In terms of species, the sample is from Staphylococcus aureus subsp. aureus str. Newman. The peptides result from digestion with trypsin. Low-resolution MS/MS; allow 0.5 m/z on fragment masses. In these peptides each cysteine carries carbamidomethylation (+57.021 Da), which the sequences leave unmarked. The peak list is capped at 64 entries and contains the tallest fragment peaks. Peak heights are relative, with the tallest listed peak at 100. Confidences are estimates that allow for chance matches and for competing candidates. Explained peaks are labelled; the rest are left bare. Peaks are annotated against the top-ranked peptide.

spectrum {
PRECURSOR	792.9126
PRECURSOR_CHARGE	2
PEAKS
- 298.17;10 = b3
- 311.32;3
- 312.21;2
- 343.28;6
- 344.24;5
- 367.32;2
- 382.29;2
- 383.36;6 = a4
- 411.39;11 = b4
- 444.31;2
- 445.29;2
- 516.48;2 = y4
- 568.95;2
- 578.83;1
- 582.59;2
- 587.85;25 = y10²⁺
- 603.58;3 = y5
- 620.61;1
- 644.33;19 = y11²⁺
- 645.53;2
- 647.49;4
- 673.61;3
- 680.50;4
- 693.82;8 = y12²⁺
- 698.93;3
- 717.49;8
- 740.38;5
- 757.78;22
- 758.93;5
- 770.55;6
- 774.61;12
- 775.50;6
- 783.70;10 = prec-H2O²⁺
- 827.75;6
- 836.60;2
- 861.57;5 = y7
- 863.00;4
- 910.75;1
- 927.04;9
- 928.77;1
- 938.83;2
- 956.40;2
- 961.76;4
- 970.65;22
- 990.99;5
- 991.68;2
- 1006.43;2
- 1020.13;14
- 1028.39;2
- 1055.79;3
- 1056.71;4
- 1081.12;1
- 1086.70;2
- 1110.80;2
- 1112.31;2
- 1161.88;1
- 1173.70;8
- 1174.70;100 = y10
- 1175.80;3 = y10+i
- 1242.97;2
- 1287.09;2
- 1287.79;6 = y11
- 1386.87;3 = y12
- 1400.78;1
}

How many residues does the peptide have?
Residue count: 14.

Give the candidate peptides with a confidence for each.
VVVIPTDEESM[Oxidation]IAR[Label:13C(6)15N(4)] (confident)

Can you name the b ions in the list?
b3 and b4.

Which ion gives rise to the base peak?
m/z 1174.70 is assigned as y10, that is, the last 10 residues (PTDEESMIAR), charge 1+.

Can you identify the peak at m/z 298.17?
The signal at m/z 298.17 is annotated b3: the first 3 residues (VVV), charge 1+.